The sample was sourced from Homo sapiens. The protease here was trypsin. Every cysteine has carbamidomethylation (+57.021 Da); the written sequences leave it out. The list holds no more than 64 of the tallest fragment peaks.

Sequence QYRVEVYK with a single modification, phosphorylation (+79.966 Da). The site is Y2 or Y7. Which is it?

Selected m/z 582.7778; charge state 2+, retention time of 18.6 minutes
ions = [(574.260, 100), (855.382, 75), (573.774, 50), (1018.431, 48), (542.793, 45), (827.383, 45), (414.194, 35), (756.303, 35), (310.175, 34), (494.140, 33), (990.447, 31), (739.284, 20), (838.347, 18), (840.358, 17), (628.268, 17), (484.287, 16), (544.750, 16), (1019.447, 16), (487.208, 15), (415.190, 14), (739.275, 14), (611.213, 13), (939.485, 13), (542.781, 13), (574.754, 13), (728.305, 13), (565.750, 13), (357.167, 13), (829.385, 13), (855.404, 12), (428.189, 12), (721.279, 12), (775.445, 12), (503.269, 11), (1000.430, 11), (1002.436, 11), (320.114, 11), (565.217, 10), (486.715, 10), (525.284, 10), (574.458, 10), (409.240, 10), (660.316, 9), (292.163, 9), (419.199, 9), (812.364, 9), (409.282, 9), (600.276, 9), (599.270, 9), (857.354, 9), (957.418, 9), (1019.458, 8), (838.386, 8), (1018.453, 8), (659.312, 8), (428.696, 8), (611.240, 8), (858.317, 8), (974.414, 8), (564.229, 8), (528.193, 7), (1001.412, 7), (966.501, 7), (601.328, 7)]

It sits on Y2: QY[Phospho]RVEVYK. The modification must be on Y2, not on Y7, to fit y2 at 310.175, b6^2 at 428.189 and b5 at 756.303.

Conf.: 99%
Assigned peaks: 292.163 [y2-18], 310.175 [y2], 409.240 [y3], 428.189 [b6^2], 484.287 [RVEV internal], 528.193 [b3], 573.774 [parent-18^2], 574.260 [parent-17^2], 728.305 [a5], 739.284 [b5-17], 756.303 [b5], 775.445 [y6-18], 838.347 [b6-17], 1000.430 [b7-18], 1001.412 [b7-17], 1018.431 [b7], 1019.458 [y7-17]